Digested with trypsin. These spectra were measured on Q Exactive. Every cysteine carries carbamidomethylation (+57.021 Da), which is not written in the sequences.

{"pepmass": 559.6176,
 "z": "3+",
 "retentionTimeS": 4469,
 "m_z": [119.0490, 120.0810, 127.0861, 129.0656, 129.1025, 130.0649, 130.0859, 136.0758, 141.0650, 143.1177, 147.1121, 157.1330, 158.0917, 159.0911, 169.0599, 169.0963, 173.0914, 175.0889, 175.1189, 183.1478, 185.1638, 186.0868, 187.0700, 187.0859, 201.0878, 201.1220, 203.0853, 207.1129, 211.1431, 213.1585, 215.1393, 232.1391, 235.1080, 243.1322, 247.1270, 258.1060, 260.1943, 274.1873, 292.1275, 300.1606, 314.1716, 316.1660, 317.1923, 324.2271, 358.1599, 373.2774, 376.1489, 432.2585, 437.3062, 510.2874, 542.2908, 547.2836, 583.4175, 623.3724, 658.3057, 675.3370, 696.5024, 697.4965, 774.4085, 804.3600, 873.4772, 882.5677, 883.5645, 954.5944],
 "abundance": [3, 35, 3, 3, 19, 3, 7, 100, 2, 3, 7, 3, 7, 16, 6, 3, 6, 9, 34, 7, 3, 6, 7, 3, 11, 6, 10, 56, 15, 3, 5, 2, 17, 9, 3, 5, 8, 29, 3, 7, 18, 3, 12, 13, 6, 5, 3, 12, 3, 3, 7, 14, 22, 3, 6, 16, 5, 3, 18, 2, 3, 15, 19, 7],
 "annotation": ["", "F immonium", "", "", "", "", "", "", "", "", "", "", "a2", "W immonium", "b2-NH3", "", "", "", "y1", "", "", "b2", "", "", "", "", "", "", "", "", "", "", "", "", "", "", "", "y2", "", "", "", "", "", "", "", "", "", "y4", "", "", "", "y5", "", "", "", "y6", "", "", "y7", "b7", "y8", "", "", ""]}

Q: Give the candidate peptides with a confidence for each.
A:
1. GQEGFVWVVQDGTVR, probability 99%
Further peaks fit a co-eluting peptide: YAGEIPLILK (2+, m/z 558.84): 147.1121 [y1], 235.1080 [b2], 260.1943 [y2], 292.1275 [b3], 373.2774 [y3], 583.4175 [y5], 696.5024 [y6], 882.5677 [y8]